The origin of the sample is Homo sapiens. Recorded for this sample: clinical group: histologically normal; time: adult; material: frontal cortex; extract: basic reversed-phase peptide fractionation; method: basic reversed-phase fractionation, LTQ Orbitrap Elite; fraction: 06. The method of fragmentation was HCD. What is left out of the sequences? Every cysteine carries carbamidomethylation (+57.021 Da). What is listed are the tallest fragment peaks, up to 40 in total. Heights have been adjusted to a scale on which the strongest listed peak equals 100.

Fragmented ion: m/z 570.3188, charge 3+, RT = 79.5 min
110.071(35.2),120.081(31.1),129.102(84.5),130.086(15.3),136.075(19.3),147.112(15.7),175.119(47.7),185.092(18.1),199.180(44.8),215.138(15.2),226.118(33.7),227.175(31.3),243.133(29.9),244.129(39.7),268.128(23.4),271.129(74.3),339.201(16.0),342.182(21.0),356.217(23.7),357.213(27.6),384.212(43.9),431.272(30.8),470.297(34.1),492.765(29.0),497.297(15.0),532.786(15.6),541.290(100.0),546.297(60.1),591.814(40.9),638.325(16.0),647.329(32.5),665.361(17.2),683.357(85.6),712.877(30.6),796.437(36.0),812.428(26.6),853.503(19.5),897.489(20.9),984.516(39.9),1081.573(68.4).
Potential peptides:
1. [Carbamyl]-KLLETPSTLHDQKR (confidence 0.99)
PTMs: carbamylation on the N-terminus
Molecular formula: C73H125N23O24
Calculated mass: 1707.9268 Da
Explained intensity: 60%
Bond coverage: 10 of 13
Protein match: Exocyst complex component 2 (EXOC2, Q96KP1)
Neutral mass: 1707.935 Da
Fragment matches:
110.071(35.2) (imm(H)),120.081(31.1) (?),129.102(84.5) (?),130.086(15.3) (?),136.075(19.3) (?),147.112(15.7) (?),175.119(47.7) (y(1)),185.092(18.1) (internal PS),199.180(44.8) (internal LL-CO),215.138(15.2) (internal TL),226.118(33.7) (?),227.175(31.3) (internal LL),243.133(29.9) (internal LE),244.129(39.7) (?),268.128(23.4) (?),271.129(74.3) (?),339.201(16.0) (?),342.182(21.0) (y(5)++),356.217(23.7) (internal LLE),357.213(27.6) (?),384.212(43.9) (?),431.272(30.8) (y(3)),470.297(34.1) (?),492.765(29.0) (y(8)++),497.297(15.0) (?),532.786(15.6) (?),541.290(100.0) (y(9)++),546.297(60.1) (y(4)),591.814(40.9) (y(10)++),638.325(16.0) (?),647.329(32.5) (y(11)-H2O++),665.361(17.2) (?),683.357(85.6) (y(5)),712.877(30.6) (y(12)++),796.437(36.0) (y(6)),812.428(26.6) (?),853.503(19.5) (?),897.489(20.9) (y(7)),984.516(39.9) (y(8)),1081.573(68.4) (y(9)).